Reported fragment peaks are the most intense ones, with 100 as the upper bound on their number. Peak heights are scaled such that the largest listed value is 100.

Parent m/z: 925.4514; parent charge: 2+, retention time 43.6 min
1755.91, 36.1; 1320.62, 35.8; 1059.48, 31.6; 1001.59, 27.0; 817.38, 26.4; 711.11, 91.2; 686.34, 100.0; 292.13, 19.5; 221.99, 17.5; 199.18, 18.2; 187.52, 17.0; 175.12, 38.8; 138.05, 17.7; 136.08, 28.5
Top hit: IIYQC[+57.0215]LNQMPEGEVR [90%]
Modified residues: carbamidomethylation on C5
Calculated mass: 1848.8862 Da
Share of listed intensity explained: 52%
Protein's organism: Apis mellifera
Interpreted peaks:
175.12 → y1+
686.34 → y6+
817.38 → y7+
1059.48 → y9+
199.18 → a2+
292.13 → int. YQ
136.08 → Imm-Y

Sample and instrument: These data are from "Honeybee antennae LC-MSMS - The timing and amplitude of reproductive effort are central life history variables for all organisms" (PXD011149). Sample source (organism): Apis mellifera. Digested with trypsin. Instrument: Q Exactive.